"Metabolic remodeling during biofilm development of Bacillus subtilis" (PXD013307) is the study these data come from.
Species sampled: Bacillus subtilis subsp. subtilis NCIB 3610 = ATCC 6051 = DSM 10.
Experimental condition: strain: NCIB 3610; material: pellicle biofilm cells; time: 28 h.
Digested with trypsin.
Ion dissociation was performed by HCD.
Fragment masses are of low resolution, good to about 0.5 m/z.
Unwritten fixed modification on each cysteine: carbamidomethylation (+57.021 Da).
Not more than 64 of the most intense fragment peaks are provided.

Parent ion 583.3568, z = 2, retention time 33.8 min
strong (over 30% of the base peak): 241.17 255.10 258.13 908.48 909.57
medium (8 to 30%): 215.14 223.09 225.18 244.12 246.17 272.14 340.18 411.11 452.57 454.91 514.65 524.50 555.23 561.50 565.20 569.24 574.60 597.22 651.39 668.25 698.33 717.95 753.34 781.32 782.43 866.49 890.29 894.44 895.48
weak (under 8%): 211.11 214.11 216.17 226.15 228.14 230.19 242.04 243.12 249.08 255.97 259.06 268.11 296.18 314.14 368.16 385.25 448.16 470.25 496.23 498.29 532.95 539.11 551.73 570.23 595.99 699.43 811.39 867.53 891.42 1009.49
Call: TRPIEAIIPR (high, 99%)
Modifications: none | Monoisotopic mass: 1164.6979 Da | Precursor error: +1.0 ppm | Bonds covered: 7 of 9 | Organism: Bacillus subtilis | Measured neutral mass: 1164.699 Da
Labelled peaks:
a2: 230.19
y2-NH3: 255.10
b2: 258.13
y2: 272.14
y3-NH3: 368.16
y3: 385.25
y8^2: 454.91
y4: 498.29
y5: 569.24
y5 isotope: 570.23
precursor-H2O^2: 574.60
b5: 597.22
b6: 668.25
y6: 698.33
y6 isotope: 699.43
a7: 753.34
b7: 781.32
b7 isotope: 782.43
y7: 811.39
a8: 866.49
b8: 894.44
b8 isotope: 895.48
y8: 908.48
y8 isotope: 909.57